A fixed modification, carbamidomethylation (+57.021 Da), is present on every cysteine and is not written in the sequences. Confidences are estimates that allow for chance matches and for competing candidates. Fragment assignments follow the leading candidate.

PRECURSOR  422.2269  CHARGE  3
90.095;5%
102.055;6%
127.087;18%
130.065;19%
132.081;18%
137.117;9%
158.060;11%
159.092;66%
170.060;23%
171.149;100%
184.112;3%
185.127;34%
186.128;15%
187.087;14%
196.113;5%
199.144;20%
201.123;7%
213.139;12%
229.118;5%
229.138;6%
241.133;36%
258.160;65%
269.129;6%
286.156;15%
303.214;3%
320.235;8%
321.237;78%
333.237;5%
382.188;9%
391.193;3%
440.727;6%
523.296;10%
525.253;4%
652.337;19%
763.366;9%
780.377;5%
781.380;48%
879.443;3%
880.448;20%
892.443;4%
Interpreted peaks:
ion	m/z
a2	171.149
y2	321.237
immonium W	159.092
VW-CO internal	258.160
y6	781.380
y1	185.127
b2	199.144
y7	880.448
y5	652.337
VW internal	286.156
y4	523.296
y6-H2O	763.366
y6-H2O(2+)	382.188
VE-CO internal	201.123
y7(2+)	440.727
immonium E	102.055
VE internal	229.118
y8-NH3(2+)	525.253
y6(2+)	391.193
Ranked matches:
  VVWVEESDK[+8.0142]R[+10.0083] (firm, 99%)
Modifications: a heavy SILAC label on K9 and a heavy SILAC label on R10
Monoisotopic mass: 1263.6578 Da
Bond coverage: 7 of 9
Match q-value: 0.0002
From protein: ATP-dependent RNA helicase DDX3X (DDX3X, O00571)
Organism: Homo sapiens
Neutral mass: 1263.659 Da
Order not shown by the fragments: S7-D8

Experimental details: The sample analysed here came from Homo sapiens. Recorded for this sample: strain: HEK293; material: cells; extract: streptavidin pulldown; silac mix: light naive cells vs heavy SBP-tagged eIF4A1-expressing cells. Digestion: trypsin. The measurements were made on Q Exactive.